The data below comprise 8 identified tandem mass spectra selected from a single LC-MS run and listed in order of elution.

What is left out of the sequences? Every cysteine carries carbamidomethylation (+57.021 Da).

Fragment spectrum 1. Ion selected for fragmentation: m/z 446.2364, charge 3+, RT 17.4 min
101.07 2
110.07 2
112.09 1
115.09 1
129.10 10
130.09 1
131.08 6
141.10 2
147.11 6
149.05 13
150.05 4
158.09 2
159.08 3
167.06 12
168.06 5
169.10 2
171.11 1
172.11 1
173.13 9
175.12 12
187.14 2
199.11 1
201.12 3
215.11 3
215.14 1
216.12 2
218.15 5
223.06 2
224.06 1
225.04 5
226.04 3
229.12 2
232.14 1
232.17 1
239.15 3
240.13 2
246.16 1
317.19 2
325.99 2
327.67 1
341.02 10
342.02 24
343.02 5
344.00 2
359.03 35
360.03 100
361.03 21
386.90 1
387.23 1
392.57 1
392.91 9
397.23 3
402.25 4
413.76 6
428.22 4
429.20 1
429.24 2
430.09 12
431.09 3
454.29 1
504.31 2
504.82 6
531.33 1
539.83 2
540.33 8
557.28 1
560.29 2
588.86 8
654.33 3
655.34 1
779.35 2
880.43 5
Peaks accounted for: y1 +R 175.12, y2 +A 246.16, y5 +SSH 557.28, y6 +P 654.33, y6++ 327.67, y8 +PE 880.43, b2 +TV 201.12, y1-NH3 158.09, y10-NH3++ 560.29, a2 173.13, Q immonium 101.07, H immonium 110.07, R-NH3 immonium 112.09
Top candidate: TVQKPEPSSHAR
Confidence in the match: highly likely
Molecular formula: C56H93N19O19; Calculated monoisotopic mass: 1335.6895 Da; Precursor error: -1.6 ppm; Stretches of unproven order: T1-V2, Q3-K4, P5-E6, S8-H10

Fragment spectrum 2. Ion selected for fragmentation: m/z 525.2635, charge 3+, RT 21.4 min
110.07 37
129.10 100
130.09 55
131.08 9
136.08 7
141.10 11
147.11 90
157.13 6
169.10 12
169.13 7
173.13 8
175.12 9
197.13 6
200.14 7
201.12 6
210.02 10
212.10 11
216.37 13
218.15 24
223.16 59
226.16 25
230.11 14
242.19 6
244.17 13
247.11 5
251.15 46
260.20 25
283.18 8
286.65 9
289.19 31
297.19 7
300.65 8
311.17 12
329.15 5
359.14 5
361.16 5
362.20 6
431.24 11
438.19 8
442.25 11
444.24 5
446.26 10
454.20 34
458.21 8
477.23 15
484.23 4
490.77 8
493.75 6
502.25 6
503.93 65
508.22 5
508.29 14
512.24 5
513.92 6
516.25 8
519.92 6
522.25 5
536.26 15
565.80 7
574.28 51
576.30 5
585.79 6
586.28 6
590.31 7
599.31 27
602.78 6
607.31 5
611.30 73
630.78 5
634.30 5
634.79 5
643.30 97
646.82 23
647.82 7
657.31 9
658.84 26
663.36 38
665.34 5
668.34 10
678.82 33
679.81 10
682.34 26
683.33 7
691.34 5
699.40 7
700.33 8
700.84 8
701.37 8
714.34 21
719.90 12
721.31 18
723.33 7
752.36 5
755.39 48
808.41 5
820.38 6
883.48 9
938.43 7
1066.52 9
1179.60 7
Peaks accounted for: y1 +K 147.11, y2 +A 218.15, y3 +A 289.19, b3 +RGD 329.15, b5++ +RD 300.65, b7++ +M[Oxidation]Q 438.19, b9++ +PV 536.26, b10++ +V 585.79, b11++ +D 643.30, b12++ +A 678.82, b13++ +A 714.34, y1-H2O 129.10, y1-NH3 130.09, y2-H2O 200.14, y2-NH3 201.12, y13-H2O++ 700.33, b11-H2O++ 634.30, b11-NH3++ 634.79, prec-CH4SO+++ 503.93, y13-H2O++ iso1 700.84
Top candidate: RGDRDM[Oxidation]QPVVDAAK
Confidence in the match: almost certain
Molecular formula: C63H108N22O23S; Calculated monoisotopic mass: 1572.7678 Da; Precursor error: +0.5 ppm; Stretches of unproven order: R1-D3, R4-D5, M6-Q7, P8-V9

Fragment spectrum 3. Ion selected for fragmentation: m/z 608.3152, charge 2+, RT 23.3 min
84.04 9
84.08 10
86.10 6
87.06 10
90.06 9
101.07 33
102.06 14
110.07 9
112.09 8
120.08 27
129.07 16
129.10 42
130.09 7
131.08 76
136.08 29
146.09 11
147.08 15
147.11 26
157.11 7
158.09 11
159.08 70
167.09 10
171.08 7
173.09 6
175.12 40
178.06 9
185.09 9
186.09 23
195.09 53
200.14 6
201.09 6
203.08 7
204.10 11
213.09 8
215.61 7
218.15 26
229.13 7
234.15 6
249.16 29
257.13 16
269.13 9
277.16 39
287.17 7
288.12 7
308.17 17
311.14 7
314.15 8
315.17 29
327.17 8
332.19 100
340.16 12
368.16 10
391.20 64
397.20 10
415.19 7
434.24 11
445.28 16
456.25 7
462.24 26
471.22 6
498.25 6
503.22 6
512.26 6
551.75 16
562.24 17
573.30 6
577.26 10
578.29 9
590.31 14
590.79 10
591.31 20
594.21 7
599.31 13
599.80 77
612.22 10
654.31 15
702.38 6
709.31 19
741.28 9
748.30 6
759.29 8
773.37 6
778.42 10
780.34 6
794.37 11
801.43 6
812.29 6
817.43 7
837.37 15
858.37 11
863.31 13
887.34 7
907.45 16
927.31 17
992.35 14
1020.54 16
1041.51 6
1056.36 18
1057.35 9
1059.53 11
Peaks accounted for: y1 +R 175.12, y6 801.43, y8 +EE 1059.53, b3 +REE 415.19, b6++ +LHQ 397.20, b8 +FT 1041.51, y1-H2O 157.11, y1-NH3 158.09, b2-NH3 269.13, b8-H2O++ 512.26, prec-H2O++ 599.31, prec-NH3++ 599.80, E-H2O immonium 84.04, L/I immonium 86.10, Q immonium 101.07, E immonium 102.06, H immonium 110.07, R-NH3 immonium 112.09, F immonium 120.08
Top candidate: REELHQFTR
Confidence in the match: highly likely
Molecular formula: C52H82N18O16; Calculated monoisotopic mass: 1214.6156 Da; Precursor error: +0.2 ppm; Stretches of unproven order: L4-Q6, F7-T8

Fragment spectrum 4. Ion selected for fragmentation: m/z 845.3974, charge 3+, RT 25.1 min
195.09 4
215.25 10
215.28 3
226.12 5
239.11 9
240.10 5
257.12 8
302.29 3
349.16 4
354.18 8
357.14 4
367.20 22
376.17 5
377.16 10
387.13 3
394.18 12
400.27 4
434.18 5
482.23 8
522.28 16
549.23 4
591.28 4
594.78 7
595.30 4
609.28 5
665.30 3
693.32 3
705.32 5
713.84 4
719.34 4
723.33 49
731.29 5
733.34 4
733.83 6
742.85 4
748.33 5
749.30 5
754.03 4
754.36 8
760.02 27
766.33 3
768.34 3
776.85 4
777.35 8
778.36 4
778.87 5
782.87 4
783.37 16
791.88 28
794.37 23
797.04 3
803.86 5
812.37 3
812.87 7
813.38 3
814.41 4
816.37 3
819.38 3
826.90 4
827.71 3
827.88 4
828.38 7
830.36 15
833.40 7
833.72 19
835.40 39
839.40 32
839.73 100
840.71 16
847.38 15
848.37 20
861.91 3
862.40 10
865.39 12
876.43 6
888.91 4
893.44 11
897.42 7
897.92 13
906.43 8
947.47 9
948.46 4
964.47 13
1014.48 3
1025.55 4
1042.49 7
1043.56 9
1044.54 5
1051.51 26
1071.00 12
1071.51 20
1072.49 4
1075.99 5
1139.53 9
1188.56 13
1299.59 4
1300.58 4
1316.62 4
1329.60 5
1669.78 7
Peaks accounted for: y3 +GYK 367.20, y4 +D 482.23, y7 +PGS 723.33, y8 +A 794.37, y9 +V 893.44, y10 +A 964.47, y11 +S 1051.51, y12 +H 1188.56, y12++ 594.78, y13 +Q 1316.62, y16 +PQQ 1669.78, y16++ 835.40, y22++ 1042.49, y23++ +G 1071.00, y24++ +H 1139.53, y24+++ 760.02, b2 +QQ 257.12, b3 +H 394.18, b9 766.33, b10 +V 865.39, b19++ 906.43, y7-H2O 705.32, y13-NH3 1299.59, y14-H2O++ 713.84, y15-NH3++ 778.36, y17-NH3++ 876.43, b2-H2O 239.11, b2-NH3 240.10, b3-H2O 376.17, b3-NH3 377.16, b4-NH3 434.18, b9-NH3 749.30, b10-H2O 847.38, b10-NH3 848.37, b12-H2O 1072.49, b14-NH3 1329.60, b14-NH3++ 665.30, b15-H2O++ 733.34, b15-NH3++ 733.83, b16-H2O++ 776.85, b17-H2O++ 812.37, b17-NH3++ 812.87, b18-H2O++ 861.91, b18-NH3++ 862.40, b19-H2O++ 897.42, b19-NH3++ 897.92, b23-NH3++ 1075.99, prec-NH3+++ 839.73, internal HG 195.09, internal PQ 226.12, internal PQQ 354.18, internal PGSD 357.14, b16-H2O++ iso1 777.35, y15-NH3++ iso1 778.87, y23++ iso1 1071.51
Top candidate: QQHGGGGGSVPQQQHSAVAPGSDGYK
Confidence in the match: almost certain
Molecular formula: C105H160N36O38; Calculated monoisotopic mass: 2533.1694 Da; Precursor error: +0.4 ppm; Stretches of unproven order: G5-S9, P11-Q13, P20-S22, G24-K26

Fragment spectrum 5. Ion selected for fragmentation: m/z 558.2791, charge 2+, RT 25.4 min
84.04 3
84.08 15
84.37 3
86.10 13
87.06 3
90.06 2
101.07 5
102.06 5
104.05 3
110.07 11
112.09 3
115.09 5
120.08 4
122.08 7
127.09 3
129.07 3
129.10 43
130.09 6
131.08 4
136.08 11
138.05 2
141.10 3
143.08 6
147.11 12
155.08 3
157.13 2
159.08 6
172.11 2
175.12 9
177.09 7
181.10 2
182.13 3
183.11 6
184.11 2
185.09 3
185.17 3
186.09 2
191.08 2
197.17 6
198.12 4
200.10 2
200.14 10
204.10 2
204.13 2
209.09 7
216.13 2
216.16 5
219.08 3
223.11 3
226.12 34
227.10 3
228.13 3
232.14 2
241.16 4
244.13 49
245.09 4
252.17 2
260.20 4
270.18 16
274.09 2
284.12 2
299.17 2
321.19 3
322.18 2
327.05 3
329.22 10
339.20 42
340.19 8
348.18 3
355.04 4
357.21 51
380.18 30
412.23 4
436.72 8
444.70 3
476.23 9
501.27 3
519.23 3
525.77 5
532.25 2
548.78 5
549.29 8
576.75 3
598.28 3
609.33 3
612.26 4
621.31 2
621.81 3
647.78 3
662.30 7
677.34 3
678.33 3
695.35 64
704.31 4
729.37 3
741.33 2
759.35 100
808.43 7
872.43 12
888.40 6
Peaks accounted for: y1 +R 175.12, y2 +G 232.14, y4 +PM[Oxidation] 476.23, y6 +GE 662.30, y7 +P 759.35, y7++ 380.18, y8 +L 872.43, y8++ 436.72, b2 +DK 244.13, b3 +L 357.21, y4-CH4SO 412.23, y7-CH4SO 695.35, y7-CH4SO++ 348.18, y8-CH4SO 808.43, b2-H2O 226.12, b2-NH3 227.10, b3-H2O 339.20, b3-NH3 340.19, a2 216.13, a3 329.22, internal PG-CO 127.09, internal PG 155.08, internal PM[Oxidation] 245.09, internal PGE 284.12, E-H2O immonium 84.04, K-NH3 immonium 84.08, L/I immonium 86.10, E immonium 102.06, M immonium 104.05, R-NH3 immonium 112.09
Top candidate: DKLPGEPM[Oxidation]GR
Confidence in the match: almost certain
Molecular formula: C46H78N14O16S; Calculated monoisotopic mass: 1114.5441 Da; Precursor error: -0.4 ppm; Stretches of unproven order: D1-K2, G5-E6, P7-M8

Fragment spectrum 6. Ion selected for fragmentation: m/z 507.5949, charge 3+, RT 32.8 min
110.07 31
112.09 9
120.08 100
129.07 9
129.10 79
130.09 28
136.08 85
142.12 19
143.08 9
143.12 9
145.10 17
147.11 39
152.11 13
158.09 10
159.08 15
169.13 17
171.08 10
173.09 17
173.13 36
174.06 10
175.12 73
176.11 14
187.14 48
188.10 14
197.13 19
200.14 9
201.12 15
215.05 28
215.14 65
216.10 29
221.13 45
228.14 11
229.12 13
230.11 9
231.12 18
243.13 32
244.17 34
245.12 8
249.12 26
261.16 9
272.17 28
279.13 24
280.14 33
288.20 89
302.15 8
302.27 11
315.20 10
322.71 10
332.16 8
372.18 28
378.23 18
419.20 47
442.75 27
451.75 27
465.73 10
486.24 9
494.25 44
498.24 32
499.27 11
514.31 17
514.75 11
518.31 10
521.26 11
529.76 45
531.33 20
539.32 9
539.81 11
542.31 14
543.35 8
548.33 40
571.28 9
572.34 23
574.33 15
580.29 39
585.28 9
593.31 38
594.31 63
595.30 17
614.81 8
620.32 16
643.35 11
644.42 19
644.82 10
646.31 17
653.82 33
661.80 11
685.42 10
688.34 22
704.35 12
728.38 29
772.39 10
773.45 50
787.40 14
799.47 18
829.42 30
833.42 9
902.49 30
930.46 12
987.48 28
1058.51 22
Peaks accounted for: y1 +R 175.12, y2 +P 272.17, y4 +NK 514.31, y5 +E 643.35, y6 +E 772.39, y7 +G 829.42, y8 +T 930.46, y8++ 465.73, y9 +G 987.48, y9++ 494.25, y10 +A 1058.51, y10++ 529.76, y11++ +T 580.29, y12++ +F 653.82, y13++ +T 704.35, b2 +LT 215.14, y1-NH3 158.09, y10-NH3++ 521.26, y11-H2O++ 571.28, y12-H2O++ 644.82, b2-H2O 197.13, a2 187.14, internal GTG 216.10, internal TAG 230.11, R-NH3 immonium 112.09, F immonium 120.08
Top candidate: LTFTAGTGEENKPR
Confidence in the match: almost certain
Molecular formula: C65H105N19O23; Calculated monoisotopic mass: 1519.7631 Da; Precursor error: -0.1 ppm; Stretches of unproven order: N11-K12
Another precursor seems to contribute: IEEIKDLR (2+), giving b2 243.13, y2 288.20, b3 372.18, y4 531.33, b6 728.38, y6 773.45, y7 902.49

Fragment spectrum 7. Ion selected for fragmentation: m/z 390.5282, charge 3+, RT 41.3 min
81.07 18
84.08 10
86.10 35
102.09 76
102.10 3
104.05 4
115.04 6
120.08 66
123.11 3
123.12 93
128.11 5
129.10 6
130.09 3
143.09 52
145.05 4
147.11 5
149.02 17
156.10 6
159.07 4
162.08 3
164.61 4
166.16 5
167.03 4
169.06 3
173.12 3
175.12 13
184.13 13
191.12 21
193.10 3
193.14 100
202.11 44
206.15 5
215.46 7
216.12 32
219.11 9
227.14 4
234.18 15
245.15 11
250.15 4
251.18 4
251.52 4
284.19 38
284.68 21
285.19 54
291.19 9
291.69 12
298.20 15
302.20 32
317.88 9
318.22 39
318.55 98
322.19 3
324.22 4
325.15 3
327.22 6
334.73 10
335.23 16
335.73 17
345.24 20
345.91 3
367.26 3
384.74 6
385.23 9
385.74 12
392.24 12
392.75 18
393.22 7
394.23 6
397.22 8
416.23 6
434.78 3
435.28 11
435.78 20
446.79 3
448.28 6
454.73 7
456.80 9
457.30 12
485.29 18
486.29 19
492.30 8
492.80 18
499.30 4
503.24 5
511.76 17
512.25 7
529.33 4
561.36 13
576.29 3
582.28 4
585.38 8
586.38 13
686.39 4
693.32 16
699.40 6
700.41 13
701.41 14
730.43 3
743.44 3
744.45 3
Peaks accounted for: y1 +R 175.12, y3++ +FD 219.11, y6++ +SLR 397.22, y7++ +D 454.73, y8++ +N 511.76, y4-NH3 576.29, y8-NH3++ 503.24, L/I immonium 86.10, F immonium 120.08
Top candidate: FNDSLRFDR
Confidence in the match: highly likely
Molecular formula: C51H76N16O16; Calculated monoisotopic mass: 1168.5625 Da; Precursor error: +0.2 ppm; Stretches of unproven order: S4-R6, F7-D8

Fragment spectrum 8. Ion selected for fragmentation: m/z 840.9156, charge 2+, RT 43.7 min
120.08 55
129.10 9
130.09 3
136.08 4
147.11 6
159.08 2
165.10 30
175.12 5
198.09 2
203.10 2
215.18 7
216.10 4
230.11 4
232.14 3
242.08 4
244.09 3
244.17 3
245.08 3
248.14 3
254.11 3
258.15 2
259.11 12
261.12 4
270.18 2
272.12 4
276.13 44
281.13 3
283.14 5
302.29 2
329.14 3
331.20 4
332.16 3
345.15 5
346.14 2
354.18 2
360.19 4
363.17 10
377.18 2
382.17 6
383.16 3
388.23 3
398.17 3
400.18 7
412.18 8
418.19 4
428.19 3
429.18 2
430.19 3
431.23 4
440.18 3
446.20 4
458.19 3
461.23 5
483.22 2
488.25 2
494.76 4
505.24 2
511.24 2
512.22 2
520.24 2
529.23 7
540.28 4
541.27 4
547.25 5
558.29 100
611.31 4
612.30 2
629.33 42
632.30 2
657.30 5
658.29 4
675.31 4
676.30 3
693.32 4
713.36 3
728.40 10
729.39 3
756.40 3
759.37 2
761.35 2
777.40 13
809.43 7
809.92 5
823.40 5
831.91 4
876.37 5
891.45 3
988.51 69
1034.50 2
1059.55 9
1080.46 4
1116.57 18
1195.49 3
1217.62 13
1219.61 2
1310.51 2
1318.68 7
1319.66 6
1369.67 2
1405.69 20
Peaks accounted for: y1 +K 147.11, y4 +GQE 461.23, y5 +P 558.29, y6 +A 629.33, y7 +V 728.40, y8 +Y 891.45, y9 +P 988.51, y9++ 494.76, y10 +A 1059.55, y11 +G 1116.57, y12 +T 1217.62, y13 +T 1318.68, b2 +FQ 276.13, b3 +S 363.17, b7 693.32, b14 1405.69, y1-H2O 129.10, y1-NH3 130.09, y2-H2O 258.15, y5-H2O 540.28, y5-NH3 541.27, y6-H2O 611.31, y6-NH3 612.30, b2-NH3 259.11, b3-H2O 345.15, b3-NH3 346.14, b4-H2O 446.20, b5-H2O 547.25, b7-H2O 675.31, b7-NH3 676.30, b10-H2O 1034.50, a2 248.14, prec-H2O++ 831.91, internal TG 159.08, internal QS-H2O 198.09, internal TT 203.10, internal QS 216.10, internal TGA 230.11, internal PY 261.12, internal PGQ 283.14, internal APY 332.16, internal APGQ 354.18, internal PYV 360.19, internal PGQE 412.18, internal QSTT 418.19, internal APYV 431.23, F immonium 120.08, Y immonium 136.08
Top candidate: FQSTTGAPYVAPGQEK
Confidence in the match: almost certain
Molecular formula: C75H113N19O25; Calculated monoisotopic mass: 1679.8155 Da; Precursor error: +0.7 ppm; Stretches of unproven order: F1-Q2, G13-Q14

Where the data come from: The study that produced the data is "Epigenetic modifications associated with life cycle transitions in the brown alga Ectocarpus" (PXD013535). organism=Ectocarpus siliculosus. Sample conditions: strain: Ec32; material: histones from isolated nuclei; extract: acid-extracted histones, SDS-PAGE gel band, protease digest. Protein cleavage by trypsin. Data were collected with HCD fragmentation on Q Exactive HF-X.